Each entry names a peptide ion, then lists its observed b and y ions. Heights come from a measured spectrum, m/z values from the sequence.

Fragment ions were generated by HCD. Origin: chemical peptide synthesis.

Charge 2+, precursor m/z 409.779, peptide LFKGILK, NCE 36
1) 147.1128;1000 y1+
2) 260.1969;310 y2+
3) 430.3024;422 y4+
4) 446.2762;211 b4+
5) 558.3973;249 y5+
6) 705.4658;167 y6+

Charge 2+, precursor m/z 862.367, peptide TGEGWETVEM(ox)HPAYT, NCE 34
1) 120.0655;41 y1+
2) 159.0764;1000 b2+
3) 283.1288;383 y2+
4) 288.1190;328 b3+
5) 345.1405;361 b4+
6) 451.2187;686 y4+
7) 531.2198;173 b5+
8) 588.2776;259 y5+
9) 637.2614;14 b11++
10) 660.2624;134 b6+
11) 735.3130;124 y6+
12) 761.3101;33 b7+
13) 860.3785;12 b8+
14) 864.3557;127 y7+
15) 963.4241;101 y8+
16) 989.4211;13 b9+
17) 1064.4717;199 y9+
18) 1136.4564;9 b10+
19) 1193.5143;145 y10+
20) 1273.5154;13 b11+
21) 1379.5936;22 y11+
22) 1436.6151;48 y12+

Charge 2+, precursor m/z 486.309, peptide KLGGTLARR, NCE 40
1) 175.1190;1000 y1+
2) 242.1863;70 b2+
3) 299.2078;24 b3+
4) 331.2201;16 y2+
5) 337.2088;22 y6++
6) 365.7196;117 y7++
7) 402.2572;29 y3+
8) 422.2616;183 y8++
9) 457.2769;13 b5+
10) 515.3412;14 y4+
11) 570.3610;61 b6+
12) 641.3981;27 b7+
13) 673.4104;26 y6+
14) 730.4318;272 y7+
15) 797.4992;66 b8+
16) 843.5159;121 y8+

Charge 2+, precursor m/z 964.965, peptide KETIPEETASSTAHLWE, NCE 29
1) 148.0604;20 y1+
2) 258.1448;474 b2+
3) 334.1397;122 y2+
4) 359.1925;174 b3+
5) 447.2238;51 y3+
6) 472.2766;805 b4+
7) 543.7693;24 b10++
8) 569.3293;11 b5+
9) 584.2827;237 y4+
10) 655.3198;82 y5+
11) 673.3277;29 b13++
12) 698.3719;50 b6+
13) 729.3308;168 y13++
14) 741.8572;1000 b14++
15) 756.3675;51 y6+
16) 785.8728;19 y14++
17) 798.3992;704 b15++
18) 827.4146;66 b7+
19) 843.3995;52 y7+
20) 891.4388;237 b16++
21) 928.4622;24 b8+
22) 930.4316;91 y8+
23) 999.4993;48 b9+
24) 1001.4687;60 y9+
25) 1086.5314;26 b10+
26) 1102.5164;84 y10+
27) 1173.5634;25 b11+
28) 1231.5590;48 y11+
29) 1274.6111;21 b12+
30) 1345.6482;201 b13+
31) 1360.6016;28 y12+
32) 1457.6543;475 y13+
33) 1482.7070;21 b14+

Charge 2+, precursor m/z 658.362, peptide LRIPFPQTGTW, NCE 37
1) 205.0972;592 y1+
2) 270.1924;379 b2+
3) 306.1448;308 y2+
4) 314.2025;13 b5++
5) 362.7289;48 b6++
6) 363.1663;15 y3+
7) 383.2765;254 b3+
8) 426.7581;28 b7++
9) 464.2140;37 y4+
10) 477.2820;14 b8++
11) 480.3293;47 b4+
12) 505.7927;6 b9++
13) 592.2725;17 y5+
14) 627.3977;1000 b5+
15) 689.3253;123 y6+
16) 724.4504;31 b6+
17) 836.3937;9 y7+
18) 852.5090;261 b7+
19) 933.4465;6 y8+
20) 953.5567;54 b8+
21) 1010.5782;131 b9+
22) 1046.5305;5 y9+
23) 1111.6259;73 b10+
24) 1202.6317;4 y10+

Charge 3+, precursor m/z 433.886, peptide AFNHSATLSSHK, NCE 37
1) 147.1128;233 y1+
2) 186.1055;10 y3++
3) 219.1128;124 b2+
4) 229.6215;55 y4++
5) 284.1717;711 y2+
6) 286.1635;24 y5++
7) 333.1557;25 b3+
8) 365.1694;12 b7++
9) 371.2037;361 y3+
10) 372.2060;55 y7++
11) 458.2358;1000 y4+
12) 470.2146;133 b4+
13) 484.2514;108 y9++
14) 508.7434;8 b10++
15) 541.2729;10 y10++
16) 557.2466;261 b5+
17) 571.3198;305 y5+
18) 577.2729;8 b11++
19) 628.2838;147 b6+
20) 672.3675;153 y6+
21) 729.3315;89 b7+
22) 743.4046;120 y7+
23) 830.4366;233 y8+
24) 967.4955;21 y9+

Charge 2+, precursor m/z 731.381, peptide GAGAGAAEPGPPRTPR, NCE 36
1) 129.0659;28 b2+
2) 175.1190;155 y1+
3) 186.0873;136 b3+
4) 257.1244;135 b4+
5) 272.1717;41 y2+
6) 314.1459;54 b5+
7) 385.1830;45 b6+
8) 439.2538;1000 y8++
9) 539.2936;45 y10++
10) 585.2627;53 b8+
11) 603.3229;76 y12++
12) 667.3522;64 y14++
13) 877.5002;302 y8+

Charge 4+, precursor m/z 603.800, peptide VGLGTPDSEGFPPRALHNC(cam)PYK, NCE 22
1) 147.1128;91 y1+
2) 157.0972;92 b2+
3) 270.1812;81 b3+
4) 327.2027;25 b4+
5) 407.2289;25 y3+
6) 428.2504;47 b5+
7) 451.5679;31 y11+++
8) 591.6227;59 y15+++
9) 628.3218;29 y10++
10) 662.3160;1000 y17+++
11) 676.8483;208 y11++
12) 695.9985;137 y18+++
13) 715.0057;126 y19+++
14) 727.3621;26 b8+
15) 750.3824;43 y12++
16) 752.7004;29 y20+++
17) 771.7075;94 y21+++
18) 778.8932;102 y13++
19) 886.9305;54 y15++
20) 913.4261;34 b10+
21) 992.9703;155 y17++
22) 1072.0049;31 y19++

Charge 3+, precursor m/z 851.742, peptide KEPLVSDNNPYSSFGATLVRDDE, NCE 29
1) 148.0604;275 y1+
2) 258.1448;91 b2+
3) 468.2816;71 b4+
4) 499.2511;132 b9++
5) 534.2155;279 y4+
6) 547.7775;128 b10++
7) 567.3501;248 b5+
8) 633.2839;260 y5+
9) 746.3679;283 y6+
10) 778.8650;82 y14++
11) 847.4156;451 y7+
12) 883.4520;72 b8+
13) 918.4527;243 y8+
14) 975.4742;1000 y9+
15) 997.4949;468 b9+
16) 1088.5553;65 b20++
17) 1122.5426;197 y10+
18) 1209.5746;190 y11+
19) 1257.6110;80 b11+
20) 1296.6067;275 y12+

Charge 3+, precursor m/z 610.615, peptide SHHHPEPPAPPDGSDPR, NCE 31
1) 175.1190;36 y1+
2) 225.0982;44 b2+
3) 272.1717;1000 y2+
4) 362.1571;53 b3+
5) 363.1593;40 b6++
6) 372.1696;6 y7++
7) 411.6857;129 b7++
8) 420.6960;121 y8++
9) 460.2121;30 b8++
10) 495.7307;106 b9++
11) 499.2160;201 b4+
12) 504.7409;24 y10++
13) 531.2521;35 y5+
14) 544.2570;25 b10++
15) 553.2673;83 y11++
16) 592.7834;9 b11++
17) 646.2791;16 y6+
18) 650.2969;6 b12++
19) 725.3114;185 b6+
20) 743.3318;143 y7+
21) 779.8371;34 b15++
22) 803.3738;40 y15++
23) 840.3846;111 y8+
24) 911.4218;20 y9+
25) 990.4540;246 b9+
26) 1008.4745;23 y10+
27) 1105.5272;15 y11+

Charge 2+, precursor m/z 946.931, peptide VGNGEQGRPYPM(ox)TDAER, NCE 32
1) 175.1190;530 y1+
2) 375.1987;1000 y3+
3) 490.2256;64 y4+
4) 591.2733;78 y5+
5) 718.8330;166 y12++
6) 798.3853;233 b8+
7) 835.3615;122 y7+
8) 868.8865;63 y15++
9) 1058.5013;182 b10+
10) 1095.4775;210 y9+
11) 1518.6642;219 b14+
12) 1718.7439;73 b16+

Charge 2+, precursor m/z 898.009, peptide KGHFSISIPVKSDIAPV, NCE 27
1) 215.1390;998 y2+
2) 286.1761;145 y3+
3) 470.2510;129 b4+
4) 641.3693;91 b12++
5) 670.3671;128 b6+
6) 698.8828;226 b13++
7) 729.4141;103 y7+
8) 755.4248;151 b14++
9) 757.3992;78 b7+
10) 790.9434;1000 b15++
11) 870.4832;867 b8+
12) 925.5353;241 y9+
13) 1066.6044;235 b10+
14) 1125.6514;66 y11+
15) 1509.8424;73 b14+
16) 1580.8795;229 b15+